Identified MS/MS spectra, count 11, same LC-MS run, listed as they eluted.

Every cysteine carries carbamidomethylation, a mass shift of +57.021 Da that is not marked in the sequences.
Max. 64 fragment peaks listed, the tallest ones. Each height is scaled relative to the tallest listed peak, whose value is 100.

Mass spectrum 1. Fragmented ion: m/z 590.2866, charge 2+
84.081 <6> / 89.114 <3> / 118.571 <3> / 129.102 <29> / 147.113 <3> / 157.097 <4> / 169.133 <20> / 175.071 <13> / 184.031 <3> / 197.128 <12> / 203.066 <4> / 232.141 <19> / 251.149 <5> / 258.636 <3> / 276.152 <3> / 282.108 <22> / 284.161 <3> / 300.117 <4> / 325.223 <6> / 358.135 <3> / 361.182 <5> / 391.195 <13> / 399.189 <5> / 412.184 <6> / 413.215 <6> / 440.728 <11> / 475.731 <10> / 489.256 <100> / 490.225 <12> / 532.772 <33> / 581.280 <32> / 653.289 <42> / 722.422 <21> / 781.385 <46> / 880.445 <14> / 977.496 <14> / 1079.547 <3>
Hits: {"DSPVKYEEGR": "99%"}
Peak assignments: 489.256: y8++; 781.385: y6; 653.289: y5; 532.772: y9++; 581.280: p-H2O++; 282.108: b3-H2O; 169.133: PV-CO internal; 232.141: y2; 977.496: y8; 880.445: y7; 391.195: y6++; 175.071: a2; 197.128: PV internal; 490.225: y4; 440.728: y7++; 84.081: imm K-NH3; 325.223: PVK internal; 399.189: b4; 361.182: y3; 300.117: b3; 203.066: b2; 284.161: SPV internal

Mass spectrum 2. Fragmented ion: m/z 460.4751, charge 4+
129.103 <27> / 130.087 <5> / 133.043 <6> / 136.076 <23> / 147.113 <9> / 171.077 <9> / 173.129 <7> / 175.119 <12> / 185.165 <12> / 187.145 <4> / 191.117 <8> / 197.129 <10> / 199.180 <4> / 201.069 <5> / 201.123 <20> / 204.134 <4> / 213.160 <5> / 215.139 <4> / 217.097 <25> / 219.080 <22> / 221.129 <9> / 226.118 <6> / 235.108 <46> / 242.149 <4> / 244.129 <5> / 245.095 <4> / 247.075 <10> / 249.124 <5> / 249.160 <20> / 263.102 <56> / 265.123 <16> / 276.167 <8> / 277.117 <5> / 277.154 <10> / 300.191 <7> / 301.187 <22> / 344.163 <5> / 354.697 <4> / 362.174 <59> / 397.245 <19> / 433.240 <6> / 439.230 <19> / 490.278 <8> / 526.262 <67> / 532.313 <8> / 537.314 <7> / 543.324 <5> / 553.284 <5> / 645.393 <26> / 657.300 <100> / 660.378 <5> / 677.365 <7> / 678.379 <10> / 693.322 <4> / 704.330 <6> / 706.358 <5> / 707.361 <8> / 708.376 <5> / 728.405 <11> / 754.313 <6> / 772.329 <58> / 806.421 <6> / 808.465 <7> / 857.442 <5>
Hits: {"MDMDKITFEANNKPGK": "90%"}
Peak assignments: 129.103: y1-H2O; 219.080: a2; 301.187: y3; 728.405: y7; 247.075: b2; 147.113: y1; 857.442: y8; 543.324: y5; 553.284: y10++; 130.087: y1-NH3; 204.134: y2
Probable second peptide in the scan: FDMSYTR (2+), giving 175.119: y1; 263.102: b2; 276.167: y2; 439.230: y3; 526.262: y4; 657.300: y5; 772.329: y6

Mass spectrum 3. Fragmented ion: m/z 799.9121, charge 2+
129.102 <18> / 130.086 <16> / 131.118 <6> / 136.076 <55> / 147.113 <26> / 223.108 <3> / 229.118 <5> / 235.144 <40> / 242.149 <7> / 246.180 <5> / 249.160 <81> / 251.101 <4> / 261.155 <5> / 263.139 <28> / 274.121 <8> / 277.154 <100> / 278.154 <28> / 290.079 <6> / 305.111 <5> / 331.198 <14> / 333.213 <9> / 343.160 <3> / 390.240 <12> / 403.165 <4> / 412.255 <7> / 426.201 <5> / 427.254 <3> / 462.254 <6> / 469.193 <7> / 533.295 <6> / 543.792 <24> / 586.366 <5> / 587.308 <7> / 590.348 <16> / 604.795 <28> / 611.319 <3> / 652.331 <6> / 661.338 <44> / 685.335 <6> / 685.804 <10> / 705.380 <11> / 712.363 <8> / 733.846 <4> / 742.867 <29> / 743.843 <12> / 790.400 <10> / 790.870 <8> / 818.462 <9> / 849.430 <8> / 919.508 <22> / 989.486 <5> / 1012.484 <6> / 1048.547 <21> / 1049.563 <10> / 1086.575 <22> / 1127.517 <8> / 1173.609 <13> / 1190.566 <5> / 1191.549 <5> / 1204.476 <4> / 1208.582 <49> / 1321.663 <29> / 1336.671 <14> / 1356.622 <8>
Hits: {"IYICETIDKESVK selected as M+1": "90%"}
Peak assignments: 277.154: b2; 249.160: a2; 136.076: imm Y; 1208.582: y10; 661.338: y11++; 1321.663: y11; 742.867: y12++; 604.795: y10++; 147.113: y1; 919.508: y8; 1048.547: y9; 129.102: y1-H2O; 130.086: y1-NH3; 590.348: y5; 390.240: b3; 705.380: y6; 790.400: p-H2O++; 333.213: y3; 818.462: y7; 274.121: IC internal; 290.079: CE internal; 652.331: y11-H2O++; 462.254: y4; 246.180: y2; 1191.549: y10-NH3; 1190.566: y10-H2O; 403.165: ICE internal
Probable second peptide in the scan: IDNEDYHTSFVMK (2+), giving 229.118: b2; 278.154: y2; 343.160: b3; 611.319: y5; 849.430: y7; 1012.484: y8; 1127.517: y9

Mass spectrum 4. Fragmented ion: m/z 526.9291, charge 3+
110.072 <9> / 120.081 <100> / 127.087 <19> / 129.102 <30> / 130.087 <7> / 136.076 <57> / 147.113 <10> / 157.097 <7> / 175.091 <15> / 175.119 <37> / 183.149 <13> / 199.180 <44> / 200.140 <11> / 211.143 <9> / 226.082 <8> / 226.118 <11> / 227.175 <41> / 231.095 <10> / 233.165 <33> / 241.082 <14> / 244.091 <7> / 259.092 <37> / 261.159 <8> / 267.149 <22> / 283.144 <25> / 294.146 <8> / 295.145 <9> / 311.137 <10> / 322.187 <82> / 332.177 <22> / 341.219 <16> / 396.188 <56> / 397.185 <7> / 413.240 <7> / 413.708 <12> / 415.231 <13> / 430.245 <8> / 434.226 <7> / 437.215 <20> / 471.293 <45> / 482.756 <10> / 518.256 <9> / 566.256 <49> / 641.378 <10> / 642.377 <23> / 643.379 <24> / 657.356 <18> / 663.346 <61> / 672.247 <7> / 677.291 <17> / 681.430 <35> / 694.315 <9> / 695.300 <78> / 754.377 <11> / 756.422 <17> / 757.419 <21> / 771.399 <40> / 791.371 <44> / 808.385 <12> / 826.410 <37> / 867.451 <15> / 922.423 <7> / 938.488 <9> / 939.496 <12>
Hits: {"KAGTGIENIEEDFR": "99%"}
Peak assignments: 120.081: b3-H2O++; 322.187: y2; 695.300: y5; 566.256: y4; 771.399: b8; 175.119: y1; 259.092: EE internal; 437.215: y3; 657.356: b7; 677.291: y5-H2O; 867.451: b9-NH3; 241.082: EE-H2O internal; 415.231: b5; 808.385: y6; 754.377: b8-NH3; 200.140: b2; 231.095: EE-CO internal; 694.315: b13-NH3++; 226.082: EN-H2O internal; 244.091: EN internal; 922.423: y7

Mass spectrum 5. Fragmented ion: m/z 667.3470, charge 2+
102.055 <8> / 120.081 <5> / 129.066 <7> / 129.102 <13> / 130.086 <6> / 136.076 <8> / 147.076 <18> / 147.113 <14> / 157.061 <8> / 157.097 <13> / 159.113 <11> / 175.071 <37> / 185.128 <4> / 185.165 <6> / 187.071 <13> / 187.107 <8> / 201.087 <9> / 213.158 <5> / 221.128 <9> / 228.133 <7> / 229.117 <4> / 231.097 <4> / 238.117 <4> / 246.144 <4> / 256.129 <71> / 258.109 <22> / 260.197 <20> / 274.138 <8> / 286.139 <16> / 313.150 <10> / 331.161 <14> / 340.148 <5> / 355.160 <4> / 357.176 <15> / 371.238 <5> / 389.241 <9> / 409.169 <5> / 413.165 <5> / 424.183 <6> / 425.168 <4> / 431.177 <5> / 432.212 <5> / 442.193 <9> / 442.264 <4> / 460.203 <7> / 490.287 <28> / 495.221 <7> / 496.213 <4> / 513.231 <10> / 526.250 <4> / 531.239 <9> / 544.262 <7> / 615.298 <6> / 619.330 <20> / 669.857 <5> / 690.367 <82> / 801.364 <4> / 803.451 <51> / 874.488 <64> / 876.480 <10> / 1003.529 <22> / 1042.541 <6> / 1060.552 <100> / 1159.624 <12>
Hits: {"SSVGEAIAETELK": "99%"}
Peak assignments: 1060.552: y10; 690.367: y6; 256.129: b3-H2O; 874.488: y8; 803.451: y7; 175.071: b2; 490.287: y4; 1003.529: y9; 258.109: GEA internal; 260.197: y2; 619.330: y5; 147.076: a2; 286.139: VGE internal; 357.176: VGEA internal; 147.113: y1; 331.161: b4; 187.071: GE internal; 157.097: VG internal; 129.102: y1-H2O; 1159.624: y11; 159.113: SV-CO internal; 313.150: b4-H2O; 513.231: b6-H2O; 201.087: EA internal; 531.239: b6; 389.241: y3; 442.193: b5-H2O; 187.107: SV internal; 102.055: imm E; 274.138: b3; 157.061: b2-H2O; 460.203: b5; 130.086: y1-NH3; 1042.541: y10-H2O; 431.177: AETE internal; 432.212: a5; 246.144: a3; 231.097: ET internal; 185.128: AI internal

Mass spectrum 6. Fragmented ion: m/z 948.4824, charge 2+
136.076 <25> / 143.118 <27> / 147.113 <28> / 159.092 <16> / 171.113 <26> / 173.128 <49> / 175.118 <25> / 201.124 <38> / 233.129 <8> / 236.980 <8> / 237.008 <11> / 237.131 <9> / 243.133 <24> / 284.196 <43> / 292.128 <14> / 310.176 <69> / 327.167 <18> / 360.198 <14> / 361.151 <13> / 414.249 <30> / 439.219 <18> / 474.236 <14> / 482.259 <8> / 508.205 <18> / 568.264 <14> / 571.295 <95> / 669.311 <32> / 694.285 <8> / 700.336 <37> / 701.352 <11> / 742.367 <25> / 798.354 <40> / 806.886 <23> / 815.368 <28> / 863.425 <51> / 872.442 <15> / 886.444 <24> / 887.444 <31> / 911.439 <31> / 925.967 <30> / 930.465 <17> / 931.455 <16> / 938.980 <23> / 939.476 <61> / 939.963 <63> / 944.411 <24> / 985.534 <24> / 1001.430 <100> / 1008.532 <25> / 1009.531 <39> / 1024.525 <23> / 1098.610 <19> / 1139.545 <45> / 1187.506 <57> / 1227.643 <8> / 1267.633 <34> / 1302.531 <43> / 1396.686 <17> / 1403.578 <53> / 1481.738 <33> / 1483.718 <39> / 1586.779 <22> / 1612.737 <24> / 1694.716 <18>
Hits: {"GILESEKDLIETEEYK": "99%"}
Peak assignments: 310.176: y2; 939.963: p-NH3++; 939.476: p-H2O++; 863.425: y14++; 1139.545: y9; 284.196: b3; 798.354: y6; 1483.718: y12; 1267.633: y10; 669.311: y5; 911.439: y7; 147.113: y1; 143.118: a2; 171.113: b2; 742.367: y12++; 136.076: imm Y; 985.534: b9; 243.133: LE internal; 1024.525: y8; 806.886: y13++; 1586.779: b14; 1098.610: b10; 439.219: y3; 1396.686: y11; 872.442: b8; 568.264: y4; 1227.643: b11; 482.259: b5-H2O
Probable second peptide in the scan: SISGFTDWGEDEPNNAR (2+), giving 175.118: y1; 201.124: b2; 360.198: y3; 571.295: y5; 700.336: y6; 815.368: y7; 944.411: y8; 1001.430: y9; 1187.506: y10; 1302.531: y11; 1403.578: y12; 1694.716: y15

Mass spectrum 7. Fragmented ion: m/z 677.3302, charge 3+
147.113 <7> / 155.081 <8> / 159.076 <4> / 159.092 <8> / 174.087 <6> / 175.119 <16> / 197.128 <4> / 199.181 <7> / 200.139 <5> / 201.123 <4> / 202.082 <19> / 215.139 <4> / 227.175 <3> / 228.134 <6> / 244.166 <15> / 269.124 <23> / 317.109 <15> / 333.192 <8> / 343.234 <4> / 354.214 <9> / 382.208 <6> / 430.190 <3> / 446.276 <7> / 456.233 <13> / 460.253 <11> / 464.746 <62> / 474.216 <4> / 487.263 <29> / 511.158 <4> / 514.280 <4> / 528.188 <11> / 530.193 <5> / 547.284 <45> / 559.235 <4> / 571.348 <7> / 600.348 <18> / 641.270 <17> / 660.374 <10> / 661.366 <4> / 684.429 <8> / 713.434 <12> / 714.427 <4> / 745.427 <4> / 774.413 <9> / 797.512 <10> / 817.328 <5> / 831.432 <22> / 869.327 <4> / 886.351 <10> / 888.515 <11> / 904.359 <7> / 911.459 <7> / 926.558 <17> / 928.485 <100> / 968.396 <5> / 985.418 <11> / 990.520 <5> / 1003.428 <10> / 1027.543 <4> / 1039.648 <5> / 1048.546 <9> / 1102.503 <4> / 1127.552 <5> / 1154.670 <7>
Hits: {"VGMWGNGDSVVPGNISGLDR": "99%"}
Peak assignments: 928.485: y9; 464.746: y9++; 547.284: y5; 269.124: PGN internal; 831.432: y8; 175.119: y1; 456.233: y9-NH3++; 460.253: y4; 985.418: b10-H2O; 886.351: b9-H2O; 660.374: y6; 1003.428: b10; 774.413: y7; 159.092: imm W; 155.081: PG internal; 904.359: b9; 911.459: y9-NH3; 382.208: PGNI internal; 228.134: NI internal; 817.328: b8; 200.139: NI-CO internal; 1102.503: b11; 514.280: y10++; 474.216: b4; 201.123: IS internal; 197.128: VP internal; 1027.543: y10

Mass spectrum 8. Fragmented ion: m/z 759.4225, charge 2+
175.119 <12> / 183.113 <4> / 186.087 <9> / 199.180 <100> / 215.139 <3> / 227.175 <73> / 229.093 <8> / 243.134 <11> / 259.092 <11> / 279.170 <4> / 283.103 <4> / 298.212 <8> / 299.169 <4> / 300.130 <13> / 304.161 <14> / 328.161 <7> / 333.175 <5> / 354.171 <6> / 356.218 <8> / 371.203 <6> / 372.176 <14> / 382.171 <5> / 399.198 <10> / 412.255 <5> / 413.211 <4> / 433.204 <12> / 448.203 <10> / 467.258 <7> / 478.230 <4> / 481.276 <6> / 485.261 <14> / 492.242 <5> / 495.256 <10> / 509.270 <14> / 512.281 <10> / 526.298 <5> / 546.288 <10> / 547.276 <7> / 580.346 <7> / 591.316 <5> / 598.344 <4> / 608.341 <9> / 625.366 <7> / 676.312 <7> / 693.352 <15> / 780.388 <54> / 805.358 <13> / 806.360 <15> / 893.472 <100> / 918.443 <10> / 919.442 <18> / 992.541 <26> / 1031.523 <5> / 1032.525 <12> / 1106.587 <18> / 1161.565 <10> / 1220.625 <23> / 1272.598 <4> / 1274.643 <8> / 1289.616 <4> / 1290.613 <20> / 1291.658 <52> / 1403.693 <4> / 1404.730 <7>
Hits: {"ILANNVLSFIEER": "99%"}
Peak assignments: 893.472: y7; 199.180: a2; 227.175: b2; 780.388: y6; 1291.658: y11; 992.541: y8; 1220.625: y10; 1106.587: y9; 693.352: y5; 372.176: IEE internal; 304.161: y2; 509.270: b5-NH3; 300.130: ANN internal; 175.119: y1; 433.204: y3; 243.134: IE internal; 259.092: EE internal; 399.198: ANNV internal; 546.288: y4; 186.087: AN internal; 608.341: b6-NH3; 229.093: NN internal; 298.212: b3; 1274.643: y11-NH3; 328.161: NNV internal; 625.366: b6; 412.255: b4; 526.298: b5; 413.211: LANN internal; 299.169: LAN internal; 215.139: IE-CO internal

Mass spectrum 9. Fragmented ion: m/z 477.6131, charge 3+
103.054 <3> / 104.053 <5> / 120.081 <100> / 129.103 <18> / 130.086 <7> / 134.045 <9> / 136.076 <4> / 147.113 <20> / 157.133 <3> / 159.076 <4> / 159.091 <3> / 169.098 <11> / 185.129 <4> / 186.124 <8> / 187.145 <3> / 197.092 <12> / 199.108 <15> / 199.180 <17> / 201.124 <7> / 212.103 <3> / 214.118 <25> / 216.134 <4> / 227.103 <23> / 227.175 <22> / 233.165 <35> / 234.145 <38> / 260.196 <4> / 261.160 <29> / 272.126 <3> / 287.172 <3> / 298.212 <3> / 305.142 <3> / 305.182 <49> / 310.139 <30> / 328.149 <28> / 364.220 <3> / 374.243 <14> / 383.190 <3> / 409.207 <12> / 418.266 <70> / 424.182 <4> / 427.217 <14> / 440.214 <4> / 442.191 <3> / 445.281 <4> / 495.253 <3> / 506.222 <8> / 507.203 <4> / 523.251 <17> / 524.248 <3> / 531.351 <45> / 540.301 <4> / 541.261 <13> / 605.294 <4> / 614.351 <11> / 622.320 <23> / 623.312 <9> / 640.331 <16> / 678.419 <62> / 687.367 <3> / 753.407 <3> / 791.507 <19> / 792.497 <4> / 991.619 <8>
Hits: {"VNPETVLFIIASK": "99%"}
Peak assignments: 120.081: imm F; 418.266: y4; 678.419: y6; 305.182: y3; 531.351: y5; 234.145: y2; 233.165: LF-CO internal; 310.139: PET-H2O internal; 261.160: LF internal; 328.149: PET internal; 214.118: b2; 622.320: b6-H2O; 227.103: PE internal; 227.175: II internal; 147.113: y1; 791.507: y7; 129.103: y1-H2O; 523.251: b5-H2O; 199.180: II-CO internal; 640.331: b6; 199.108: PE-CO internal; 374.243: LFI internal; 427.217: PETV internal; 541.261: b5; 197.092: b2-NH3; 991.619: y9; 186.124: a2; 201.124: y4-NH3++; 130.086: y1-NH3; 216.134: y2-H2O; 185.129: IA internal; 445.281: FIIA internal; 540.301: PETVL internal; 440.214: b4; 159.076: AS internal; 753.407: b7; 157.133: IA-CO internal; 287.172: y3-H2O; 687.367: PETVLF internal; 298.212: IIA internal; 442.191: NPET internal; 212.103: NP internal

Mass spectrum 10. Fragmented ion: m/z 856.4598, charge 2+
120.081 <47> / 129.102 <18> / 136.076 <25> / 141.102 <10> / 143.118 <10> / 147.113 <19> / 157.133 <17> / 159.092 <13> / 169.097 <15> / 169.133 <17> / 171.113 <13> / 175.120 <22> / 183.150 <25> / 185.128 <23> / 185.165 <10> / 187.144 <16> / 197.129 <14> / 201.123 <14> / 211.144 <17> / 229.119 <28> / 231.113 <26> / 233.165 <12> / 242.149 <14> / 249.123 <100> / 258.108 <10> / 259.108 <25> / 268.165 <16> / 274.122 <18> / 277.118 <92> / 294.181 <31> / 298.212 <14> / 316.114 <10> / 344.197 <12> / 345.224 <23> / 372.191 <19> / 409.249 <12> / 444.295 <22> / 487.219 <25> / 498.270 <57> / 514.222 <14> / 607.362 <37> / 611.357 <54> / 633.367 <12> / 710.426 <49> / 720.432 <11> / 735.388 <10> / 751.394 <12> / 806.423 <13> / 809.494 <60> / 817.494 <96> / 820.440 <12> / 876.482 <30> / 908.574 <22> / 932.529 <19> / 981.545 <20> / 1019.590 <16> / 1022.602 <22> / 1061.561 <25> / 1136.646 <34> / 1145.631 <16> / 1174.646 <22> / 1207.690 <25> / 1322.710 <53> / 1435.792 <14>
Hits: {"EFIDANNVVVLGFFK": "99%"}
Peak assignments: 249.123: a2; 277.118: b2; 809.494: y7; 498.270: y4; 611.357: y5; 1322.710: y12; 710.426: y6; 120.081: imm F; 1136.646: y10; 294.181: y2; 229.119: ID internal; 259.108: b2-H2O; 1207.690: y11; 487.219: b4-H2O; 1022.602: y9; 372.191: b3-H2O; 147.113: y1; 129.102: y1-H2O; 1435.792: y13; 298.212: VVV internal; 201.123: ID-CO internal; 171.113: LG internal; 143.118: LG-CO internal

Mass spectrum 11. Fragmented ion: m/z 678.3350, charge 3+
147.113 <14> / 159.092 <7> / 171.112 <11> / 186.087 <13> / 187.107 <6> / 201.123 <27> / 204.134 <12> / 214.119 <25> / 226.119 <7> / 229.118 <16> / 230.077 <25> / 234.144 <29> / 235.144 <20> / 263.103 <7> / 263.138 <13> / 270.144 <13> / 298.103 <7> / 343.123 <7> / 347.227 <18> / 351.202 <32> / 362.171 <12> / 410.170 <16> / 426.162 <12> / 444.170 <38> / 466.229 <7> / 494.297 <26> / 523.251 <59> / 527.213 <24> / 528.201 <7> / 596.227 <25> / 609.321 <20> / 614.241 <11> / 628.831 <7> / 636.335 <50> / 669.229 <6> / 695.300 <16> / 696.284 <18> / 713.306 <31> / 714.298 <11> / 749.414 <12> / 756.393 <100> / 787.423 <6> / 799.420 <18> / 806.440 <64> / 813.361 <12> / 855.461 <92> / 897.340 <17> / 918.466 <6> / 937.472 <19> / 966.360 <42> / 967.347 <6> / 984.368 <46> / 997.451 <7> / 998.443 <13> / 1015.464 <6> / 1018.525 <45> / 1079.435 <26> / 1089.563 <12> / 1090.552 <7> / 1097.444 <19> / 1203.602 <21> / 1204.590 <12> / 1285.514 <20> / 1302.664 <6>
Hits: {"(ac)-ADNTTSVVNAYVFDFLSK": "99%"}
Peak assignments: 756.393: y6; 855.461: y7; 523.251: FDFL internal; 1018.525: y8; 444.170: b4; 713.306: b7-H2O; 234.144: y2; 201.123: LS internal; 494.297: y4; 230.077: DN internal; 214.119: VN internal; 527.213: b5-H2O; 1203.602: y10; 235.144: YV-CO internal; 609.321: y5; 347.227: y3; 410.170: FDF internal; 147.113: y1; 186.087: NA internal; 998.443: b10-NH3; 263.138: YV internal; 813.361: b8-NH3; 1089.563: y9; 426.162: b4-H2O; 362.171: VFD internal; 614.241: b6-H2O; 714.298: b7-NH3; 343.123: b3; 263.103: FD internal; 997.451: b10-H2O; 528.201: b5-NH3; 1015.464: b10; 187.107: SV internal; 1302.664: y11

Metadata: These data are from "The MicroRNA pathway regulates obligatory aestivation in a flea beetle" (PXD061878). The sample analysed here came from Psylliodes chrysocephalus. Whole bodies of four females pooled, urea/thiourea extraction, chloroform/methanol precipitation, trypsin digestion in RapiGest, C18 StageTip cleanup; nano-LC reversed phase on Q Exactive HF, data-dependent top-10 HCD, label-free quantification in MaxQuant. Experimental condition: material: whole body, adult females (pool of 4). Protease: trypsin. Tandem mass spectra were obtained by HCD.